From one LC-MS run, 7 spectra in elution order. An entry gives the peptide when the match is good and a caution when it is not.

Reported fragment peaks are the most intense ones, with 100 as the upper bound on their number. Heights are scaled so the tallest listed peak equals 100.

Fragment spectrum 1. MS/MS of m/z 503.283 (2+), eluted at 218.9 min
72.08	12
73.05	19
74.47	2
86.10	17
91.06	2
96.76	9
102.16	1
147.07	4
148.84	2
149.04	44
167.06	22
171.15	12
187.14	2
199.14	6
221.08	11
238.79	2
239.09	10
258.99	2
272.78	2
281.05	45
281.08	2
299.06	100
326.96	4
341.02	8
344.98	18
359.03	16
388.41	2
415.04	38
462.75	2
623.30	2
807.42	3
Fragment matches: 86.10 [immonium L/I], 171.15 [a2], 72.08 [immonium V], 199.14 [b2], 807.42 [y8], 623.30 [y6]
Proposed sequence: VVALSTSSNK (60%)
Precursor neutral mass: 1004.551 Da

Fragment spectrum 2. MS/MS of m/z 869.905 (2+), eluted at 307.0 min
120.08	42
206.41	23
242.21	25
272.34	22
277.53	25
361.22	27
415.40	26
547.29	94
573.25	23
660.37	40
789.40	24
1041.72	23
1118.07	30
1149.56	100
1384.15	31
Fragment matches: 1149.56 [y10], 547.29 [y5], 120.08 [immonium F], 660.37 [y6], 361.22 [y3], 789.40 [y7]
Proposed sequence: FANQETC[Carbamidomethyl]VEIGESVR (90%)
From protein: Ribose-phosphate pyrophosphokinase 2 (TRIADDRAFT_25357, B3RXQ0)
Precursor neutral mass: 1737.795 Da
Residues the ladder does not order: F1-E5, T6-V8, G11-E12, S13-R15

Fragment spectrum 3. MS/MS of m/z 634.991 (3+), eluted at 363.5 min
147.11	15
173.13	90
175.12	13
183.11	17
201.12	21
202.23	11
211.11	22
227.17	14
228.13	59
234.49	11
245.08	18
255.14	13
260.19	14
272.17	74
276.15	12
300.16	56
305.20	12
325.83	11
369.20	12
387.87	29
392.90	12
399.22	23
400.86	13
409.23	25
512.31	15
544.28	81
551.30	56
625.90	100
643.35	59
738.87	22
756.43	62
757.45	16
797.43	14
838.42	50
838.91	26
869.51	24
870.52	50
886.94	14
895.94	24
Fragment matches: 272.17 [y2], 228.13 [b2], 551.30 [y5], 838.42 [y15(2+)], 409.23 [y3], 399.22 [y7(2+)], 211.11 [b2-NH3], 738.87 [y13(2+)], 797.43 [y7], 255.14 [y2-NH3], 175.12 [y1], 276.15 [y5(2+)]
Proposed sequence: INAQLENHDAFVAAHPR (90%)
From protein: maleylacetoacetate isomerase (TRIADDRAFT_32265, B3SAD2)
Precursor neutral mass: 1901.951 Da
Residues the ladder does not order: I1-N2, A3-Q4, L5-A10, F11-V12

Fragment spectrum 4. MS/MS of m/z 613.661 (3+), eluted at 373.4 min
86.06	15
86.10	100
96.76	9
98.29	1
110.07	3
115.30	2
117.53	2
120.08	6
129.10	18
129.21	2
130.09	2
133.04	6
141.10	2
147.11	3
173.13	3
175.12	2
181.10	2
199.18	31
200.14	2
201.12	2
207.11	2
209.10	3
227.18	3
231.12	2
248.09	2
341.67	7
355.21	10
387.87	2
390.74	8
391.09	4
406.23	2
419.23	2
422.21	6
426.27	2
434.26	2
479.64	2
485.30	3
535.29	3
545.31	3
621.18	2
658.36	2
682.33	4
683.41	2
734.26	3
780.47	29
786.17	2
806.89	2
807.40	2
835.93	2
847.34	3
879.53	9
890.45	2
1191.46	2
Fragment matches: 86.10 [immonium L/I], 199.18 [a2], 780.47 [y7], 129.10 [y1-H2O], 355.21 [y3], 879.53 [y8], 390.74 [y7(2+)], 133.04 [immonium C(cam)], 391.09 [internal DDC[Carbamidomethyl]], 227.18 [b2], 110.07 [immonium H], 847.34 [b7], 209.10 [internal HA], 147.11 [y1], 130.09 [y1-NH3], 683.41 [y6], 200.14 [y2-H2O], 201.12 [y2-NH3], 426.27 [internal PSLK]
Proposed sequence: ILDDC[Carbamidomethyl]TEIVPSLKHAK (90%)
From protein: FAD dependent oxidoreductase domain-containing protein (TRIADDRAFT_64116, B3S2T6)
Precursor neutral mass: 1837.961 Da
Residues the ladder does not order: D3-E7, S11-K13, H14-A15

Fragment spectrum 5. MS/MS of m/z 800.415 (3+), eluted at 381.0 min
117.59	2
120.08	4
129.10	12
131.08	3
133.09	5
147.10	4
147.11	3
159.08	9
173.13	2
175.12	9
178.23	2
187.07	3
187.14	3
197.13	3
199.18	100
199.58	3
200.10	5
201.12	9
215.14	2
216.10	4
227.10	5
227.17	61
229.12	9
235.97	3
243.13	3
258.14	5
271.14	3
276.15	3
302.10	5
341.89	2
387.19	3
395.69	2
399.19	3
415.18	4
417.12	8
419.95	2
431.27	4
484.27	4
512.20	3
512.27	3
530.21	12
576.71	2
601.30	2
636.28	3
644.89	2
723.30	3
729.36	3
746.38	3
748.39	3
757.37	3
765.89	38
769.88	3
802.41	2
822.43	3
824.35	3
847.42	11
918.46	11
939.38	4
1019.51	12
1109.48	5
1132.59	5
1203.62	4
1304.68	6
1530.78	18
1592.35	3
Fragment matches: 199.18 [a2], 227.17 [b2], 765.89 [y14(2+)], 1530.78 [y14], 1019.51 [y9], 918.46 [y8], 847.42 [y7], 175.12 [y1], 201.12 [internal LD-CO], 229.12 [internal LD], 417.12 [internal DGED], 1304.68 [y12], 1132.59 [y10], 227.10 [internal PE], 302.10 [internal DGE], 415.18 [internal LDGE], 431.27 [y3], 1203.62 [y11], 187.07 [internal GE], 187.14 [internal LT-CO], 512.27 [internal PETAL], 197.13 [internal LT-H2O], 757.37 [y14-NH3(2+)], 822.43 [y15(2+)], 746.38 [y6], 729.36 [y6-NH3], 399.19 [internal PETA], 215.14 [internal LT]
Proposed sequence: LILDGEDLPETALTATAEDQKR (99%)
From protein: STAS domain-containing protein (TRIADDRAFT_60775, B3S8X3)
Precursor neutral mass: 2398.223 Da
Residues the ladder does not order: L3-D7, P9-E10, A17-D19, Q20-K21
Probably mixed in: SAAQFLESQISQGLDTSEAM[Oxidation]NR, 3+, precursor 800.38. Ions: 159.08 [b2], 636.28 [y5], 723.30 [y6], 939.38 [y8], 1109.48 [y10]

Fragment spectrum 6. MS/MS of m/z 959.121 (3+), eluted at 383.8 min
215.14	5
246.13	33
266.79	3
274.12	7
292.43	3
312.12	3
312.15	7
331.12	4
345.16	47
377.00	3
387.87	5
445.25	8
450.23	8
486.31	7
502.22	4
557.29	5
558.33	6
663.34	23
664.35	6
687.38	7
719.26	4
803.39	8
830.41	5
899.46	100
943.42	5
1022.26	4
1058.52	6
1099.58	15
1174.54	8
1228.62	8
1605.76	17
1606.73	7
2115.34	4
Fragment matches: 899.46 [y8], 246.13 [internal C[Carbamidomethyl]I-CO], 1099.58 [y10], 1228.62 [y11], 450.23 [y8(2+)], 445.25 [y4], 274.12 [internal C[Carbamidomethyl]I], 687.38 [y6], 664.35 [y12(2+)], 558.33 [y5], 1058.52 [b9], 830.41 [b7], 557.29 [b5], 331.12 [internal SEN]
Proposed sequence: LSNLEC[Carbamidomethyl]IDLSENC[Carbamidomethyl]VESLPDEIGNVR (90%)
From protein: Leucine-rich repeat-containing protein 1 (TrispH2_005790, A0ACD6BAH4)
Precursor neutral mass: 2874.341 Da
Residues the ladder does not order: L1-E5, C6-I7, D8-L9, S10-C13, S16-L17, P18-D19, G22-R25

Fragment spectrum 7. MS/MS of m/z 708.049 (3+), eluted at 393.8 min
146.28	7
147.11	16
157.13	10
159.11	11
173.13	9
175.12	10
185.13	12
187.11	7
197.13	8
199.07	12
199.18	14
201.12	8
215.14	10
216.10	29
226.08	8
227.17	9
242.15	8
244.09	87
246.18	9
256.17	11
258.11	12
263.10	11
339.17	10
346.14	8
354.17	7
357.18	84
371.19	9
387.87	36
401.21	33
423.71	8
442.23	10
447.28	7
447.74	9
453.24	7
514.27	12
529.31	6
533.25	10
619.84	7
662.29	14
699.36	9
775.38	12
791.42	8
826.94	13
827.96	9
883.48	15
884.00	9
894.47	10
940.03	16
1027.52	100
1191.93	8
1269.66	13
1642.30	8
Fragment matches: 1027.52 [y8], 244.09 [b2], 357.18 [b3], 401.21 [y3], 216.10 [a2], 940.03 [y16(2+)], 883.48 [y15(2+)], 199.18 [internal LI-CO], 1269.66 [y10], 826.94 [y14(2+)], 258.11 [internal QE], 514.27 [y8(2+)], 185.13 [internal IA], 256.17 [internal IAA], 175.12 [y1], 339.17 [b3-H2O], 442.23 [internal AIQE], 157.13 [internal IA-CO], 371.19 [internal IQE], 699.36 [y11(2+)], 227.17 [internal LI], 791.42 [y13(2+)], 242.15 [internal IQ], 226.08 [b2-H2O], 453.24 [b4-NH3], 529.31 [y4]
Proposed sequence: NELIAAIQELPQWSKPER (99%)
From protein: Aldehyde dehydrogenase (TRIADDRAFT_59449, B3S5R6)
Precursor neutral mass: 2121.125 Da
Residues the ladder does not order: N1-E2, A6-I7, E9-L10, P11-S14, P16-E17

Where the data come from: The origin of the sample is Trichoplax sp. H2. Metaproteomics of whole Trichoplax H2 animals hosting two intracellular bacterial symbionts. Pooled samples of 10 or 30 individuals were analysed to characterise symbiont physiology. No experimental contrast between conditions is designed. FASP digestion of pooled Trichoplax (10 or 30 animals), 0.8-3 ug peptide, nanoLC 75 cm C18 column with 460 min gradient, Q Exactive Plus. The sample: material: whole animals. Digestion enzyme: trypsin. Dissociation method: HCD.